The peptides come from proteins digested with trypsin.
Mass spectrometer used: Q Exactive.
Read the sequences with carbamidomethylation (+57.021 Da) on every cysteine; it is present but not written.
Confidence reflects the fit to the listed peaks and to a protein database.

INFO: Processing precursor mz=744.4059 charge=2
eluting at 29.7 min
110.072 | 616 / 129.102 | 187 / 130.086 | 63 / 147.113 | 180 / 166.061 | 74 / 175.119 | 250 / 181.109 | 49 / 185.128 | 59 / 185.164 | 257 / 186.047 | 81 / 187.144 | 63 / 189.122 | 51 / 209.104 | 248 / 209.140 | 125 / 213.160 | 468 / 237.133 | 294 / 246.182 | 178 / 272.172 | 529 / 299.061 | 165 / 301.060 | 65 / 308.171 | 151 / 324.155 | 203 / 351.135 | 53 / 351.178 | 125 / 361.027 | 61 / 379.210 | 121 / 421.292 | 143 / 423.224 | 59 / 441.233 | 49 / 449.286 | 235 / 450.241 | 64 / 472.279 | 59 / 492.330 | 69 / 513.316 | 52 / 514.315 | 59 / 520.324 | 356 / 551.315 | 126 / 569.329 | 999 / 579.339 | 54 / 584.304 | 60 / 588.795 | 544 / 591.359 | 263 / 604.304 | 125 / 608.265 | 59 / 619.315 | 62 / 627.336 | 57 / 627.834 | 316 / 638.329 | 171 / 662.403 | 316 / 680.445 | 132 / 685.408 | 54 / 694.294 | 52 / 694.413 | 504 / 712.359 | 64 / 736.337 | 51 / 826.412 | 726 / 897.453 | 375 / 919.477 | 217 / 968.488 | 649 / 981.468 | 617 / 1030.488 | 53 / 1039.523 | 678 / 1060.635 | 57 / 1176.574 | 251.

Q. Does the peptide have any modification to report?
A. No, there is none to report.

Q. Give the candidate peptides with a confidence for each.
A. LVVHAAAPCPPEVK - very strong, 99%

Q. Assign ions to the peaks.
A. y1 +K 147.11, y2 +V 246.18, y4 +PE 472.28, y5 +P 569.33, y7 +PC 826.41, y8 +A 897.45, y9 +A 968.49, y10 +A 1039.52, y11 +H 1176.57, y11^2+ 588.80, y12^2+ +V 638.33, b2 +LV 213.16, b4 +VH 449.29, b5 +A 520.32, b6 +A 591.36, b7 +A 662.40, b9 +PC 919.48, y1-18 129.10, y1-17 130.09, y5-18 551.32, a2 185.16, a4 421.29, a5 492.33, HA-28 internal 181.11, HA internal 209.10, VH-28 internal 209.14, VH internal 237.13, VHA internal 308.17, PPE internal 324.16, HAAA internal 351.18, VHAA internal 379.21, PPEV internal 423.22, Imm-H 110.07

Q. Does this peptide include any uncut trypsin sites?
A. No, none.